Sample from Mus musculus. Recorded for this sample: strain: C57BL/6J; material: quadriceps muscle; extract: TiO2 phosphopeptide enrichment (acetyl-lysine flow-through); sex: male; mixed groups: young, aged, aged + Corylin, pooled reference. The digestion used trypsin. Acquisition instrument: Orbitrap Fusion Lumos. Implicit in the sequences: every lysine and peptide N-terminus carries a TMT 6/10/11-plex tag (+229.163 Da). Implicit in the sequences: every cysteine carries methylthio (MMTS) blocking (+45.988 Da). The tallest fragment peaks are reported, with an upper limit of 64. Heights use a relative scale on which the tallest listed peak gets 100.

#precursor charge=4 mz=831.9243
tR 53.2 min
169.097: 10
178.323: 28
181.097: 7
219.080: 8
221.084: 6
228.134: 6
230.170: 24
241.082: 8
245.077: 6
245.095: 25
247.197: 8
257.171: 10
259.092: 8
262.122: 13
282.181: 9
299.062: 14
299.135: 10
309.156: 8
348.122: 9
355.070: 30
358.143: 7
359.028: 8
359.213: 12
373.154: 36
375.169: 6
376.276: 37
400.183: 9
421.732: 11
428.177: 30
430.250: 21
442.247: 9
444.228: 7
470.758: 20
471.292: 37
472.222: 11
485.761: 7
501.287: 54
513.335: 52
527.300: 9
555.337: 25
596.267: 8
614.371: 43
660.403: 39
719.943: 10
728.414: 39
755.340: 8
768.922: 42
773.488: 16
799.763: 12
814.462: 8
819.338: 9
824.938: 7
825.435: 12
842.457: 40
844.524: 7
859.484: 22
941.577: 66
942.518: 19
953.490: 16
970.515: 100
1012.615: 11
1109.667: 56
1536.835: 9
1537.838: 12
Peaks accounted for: 169.097 (int(PA)); 219.080 (int(M(+15.99)A)); 228.134 (int(LN)); 230.170 (cleaved tag); 245.095 (int(PM(+15.99))); 257.171 (y(2)^2); 282.181 (y(5)^3); 299.135 (int(PSN)); 348.122 (int(M(+15.99)AE)); 359.213 (b(1)); 373.154 (int(QPM(+15.99))); 375.169 (int(M(+15.99)QV)); 376.276 (y(1)); 428.177 (int(EPSN)); 430.250 (b(2)); 471.292 (y(6)^2); 472.222 (int(PM(+15.99)QV)); 501.287 (b(3)); 513.335 (y(2)); 555.337 (y(8)^2); 596.267 (int(PSNEPA)); 614.371 (b(4)); 660.403 (y(3)); 728.414 (b(5)); 768.922 (y(12)^2); 773.488 (y(4)); 814.462 (a(6)); 824.938 (y(13)-NH3^2); 825.435 (b(6)-NH3); 842.457 (b(6)); 844.524 (y(5)); 941.577 (y(6)); 942.518 (a(7)); 953.490 (b(7)-NH3); 970.515 (b(7)); 1012.615 (y(7)); 1109.667 (y(8)); 1536.835 (y(12)); 1537.838 (y(12) isotope)
Suggested sequence: EAALNNQPM(+15.99)QVM(+15.99)AEPSNEPAPALFHK
How sure: 0.99
Modifications: oxidation on M9 and oxidation on M12
Calculated monoisotopic mass: 3323.6684 Da
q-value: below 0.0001
Protein: Histone-lysine N-methyltransferase Smyd1 (Smyd1, P97443)
Protein's organism: Mus musculus
Precursor neutral mass: 3323.668 Da
Order taken from the database: P8-E14, P15-E18